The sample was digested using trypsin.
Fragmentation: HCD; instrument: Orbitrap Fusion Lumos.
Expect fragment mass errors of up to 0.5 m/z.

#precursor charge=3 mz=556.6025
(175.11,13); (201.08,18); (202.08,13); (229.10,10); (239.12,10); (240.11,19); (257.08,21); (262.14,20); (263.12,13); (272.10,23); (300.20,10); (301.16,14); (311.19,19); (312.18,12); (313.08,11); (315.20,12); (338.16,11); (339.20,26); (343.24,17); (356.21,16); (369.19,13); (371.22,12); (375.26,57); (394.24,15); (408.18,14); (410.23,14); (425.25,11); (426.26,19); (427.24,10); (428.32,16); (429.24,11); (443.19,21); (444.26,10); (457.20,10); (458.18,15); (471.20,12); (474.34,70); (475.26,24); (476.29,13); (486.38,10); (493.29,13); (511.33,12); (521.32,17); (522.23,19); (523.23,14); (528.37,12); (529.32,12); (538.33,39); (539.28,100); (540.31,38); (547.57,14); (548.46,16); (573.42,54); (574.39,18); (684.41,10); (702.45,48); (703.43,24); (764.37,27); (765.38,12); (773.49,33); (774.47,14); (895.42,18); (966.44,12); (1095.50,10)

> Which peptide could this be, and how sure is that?
VGDVYDDMAEVVLSR 0.99

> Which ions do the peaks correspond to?
175.11,y1
262.14,y2
272.10,b3
343.24,a4
371.22,b4
375.26,y3
474.34,y4
475.26,y4 isotope
539.28,b10-H2O^2
548.46,b10^2
573.42,y5
574.39,y5 isotope
684.41,y6-H2O
702.45,y6
703.43,y6 isotope
764.37,b7
765.38,b7 isotope
773.49,y7
774.47,y7 isotope
895.42,b8
966.44,b9
1095.50,b10

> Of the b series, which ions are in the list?
b3, b4, b7, b8, b9 and b10.

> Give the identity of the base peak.
The ion observed at m/z 539.28 is b10-H2O^2. It represents the first 10 residues (VGDVYDDMAE), charge 2+ after loss of water.

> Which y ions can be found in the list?
y1, y2, y3, y4, y5, y6 and y7.